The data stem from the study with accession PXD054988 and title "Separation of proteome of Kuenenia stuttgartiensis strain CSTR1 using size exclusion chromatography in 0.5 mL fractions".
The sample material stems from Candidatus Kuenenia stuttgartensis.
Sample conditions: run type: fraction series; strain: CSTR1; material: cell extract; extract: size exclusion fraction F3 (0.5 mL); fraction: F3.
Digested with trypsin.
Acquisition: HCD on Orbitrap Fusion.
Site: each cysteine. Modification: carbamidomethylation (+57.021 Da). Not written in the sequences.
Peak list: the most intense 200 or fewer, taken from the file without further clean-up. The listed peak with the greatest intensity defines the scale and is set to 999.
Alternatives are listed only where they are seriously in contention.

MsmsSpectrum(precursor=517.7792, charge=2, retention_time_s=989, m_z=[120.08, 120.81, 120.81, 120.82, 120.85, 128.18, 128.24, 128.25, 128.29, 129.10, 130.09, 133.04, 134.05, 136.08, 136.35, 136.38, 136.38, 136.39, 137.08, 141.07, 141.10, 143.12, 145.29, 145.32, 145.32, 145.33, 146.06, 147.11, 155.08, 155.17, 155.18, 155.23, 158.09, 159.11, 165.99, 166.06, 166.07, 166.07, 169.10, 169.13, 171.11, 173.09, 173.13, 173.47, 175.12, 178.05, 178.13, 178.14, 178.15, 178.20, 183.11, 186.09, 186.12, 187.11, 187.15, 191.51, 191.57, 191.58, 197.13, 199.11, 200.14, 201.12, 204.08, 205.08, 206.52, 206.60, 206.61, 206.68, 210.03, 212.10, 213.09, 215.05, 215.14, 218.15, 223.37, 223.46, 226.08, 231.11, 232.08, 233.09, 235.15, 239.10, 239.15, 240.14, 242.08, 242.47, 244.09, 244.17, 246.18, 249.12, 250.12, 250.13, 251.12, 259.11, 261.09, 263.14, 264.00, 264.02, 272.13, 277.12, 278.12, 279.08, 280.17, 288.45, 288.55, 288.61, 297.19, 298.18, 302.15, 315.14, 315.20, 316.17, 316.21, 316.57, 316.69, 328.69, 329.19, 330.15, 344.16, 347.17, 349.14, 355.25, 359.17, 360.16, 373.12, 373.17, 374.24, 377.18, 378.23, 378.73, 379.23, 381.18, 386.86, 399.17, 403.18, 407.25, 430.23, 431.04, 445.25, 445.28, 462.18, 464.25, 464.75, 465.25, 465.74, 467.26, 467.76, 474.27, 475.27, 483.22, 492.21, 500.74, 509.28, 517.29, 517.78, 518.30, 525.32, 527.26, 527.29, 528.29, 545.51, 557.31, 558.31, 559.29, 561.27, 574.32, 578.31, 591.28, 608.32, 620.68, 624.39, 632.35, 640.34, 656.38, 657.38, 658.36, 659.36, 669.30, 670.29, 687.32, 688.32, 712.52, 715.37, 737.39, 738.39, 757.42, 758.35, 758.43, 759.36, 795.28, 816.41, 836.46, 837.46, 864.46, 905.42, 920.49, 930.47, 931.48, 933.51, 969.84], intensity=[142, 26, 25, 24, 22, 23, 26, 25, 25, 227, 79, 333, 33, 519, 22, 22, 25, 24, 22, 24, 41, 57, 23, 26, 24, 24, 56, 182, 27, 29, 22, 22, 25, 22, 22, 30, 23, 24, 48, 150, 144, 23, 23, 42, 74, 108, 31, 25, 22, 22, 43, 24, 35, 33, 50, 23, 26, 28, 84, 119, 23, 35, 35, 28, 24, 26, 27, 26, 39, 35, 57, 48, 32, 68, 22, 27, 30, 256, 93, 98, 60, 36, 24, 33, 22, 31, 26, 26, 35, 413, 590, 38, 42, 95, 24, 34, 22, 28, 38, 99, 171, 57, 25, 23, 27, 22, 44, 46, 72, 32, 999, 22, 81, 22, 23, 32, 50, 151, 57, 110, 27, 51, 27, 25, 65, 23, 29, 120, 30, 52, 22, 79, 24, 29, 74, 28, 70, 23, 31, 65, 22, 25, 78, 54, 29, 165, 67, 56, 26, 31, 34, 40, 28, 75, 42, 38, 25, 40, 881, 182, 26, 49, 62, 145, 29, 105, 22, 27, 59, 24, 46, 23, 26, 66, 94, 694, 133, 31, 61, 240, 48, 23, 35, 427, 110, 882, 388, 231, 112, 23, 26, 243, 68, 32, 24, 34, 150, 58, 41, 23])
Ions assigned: 147.11 y1 | 246.18 y2 | 374.24 y3 | 445.28 y4 | 574.32 y5 | 737.39 y6 | 836.46 y7 | 933.51 y8 | 467.26 y8^2 | 199.11 b2 | 298.18 b3 | 129.10 y1-18 | 130.09 y1-17 | 280.17 b3-18 | 171.11 a2 | 136.08 imm(Y) | 467.76 y8^2+i | 738.39 y6+i | 837.46 y7+i
Ranked matches:
1. TPVYEAQVK (0.99)
Mods: none | Molecular formula: C47H75N11O15 | Calculated monoisotopic mass: 1033.5444 Da | Share of listed intensity explained: 17% | Cleavages seen: 8 of 8 | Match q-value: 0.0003 | Measured neutral mass: 1033.544 Da | Order not shown by the fragments: none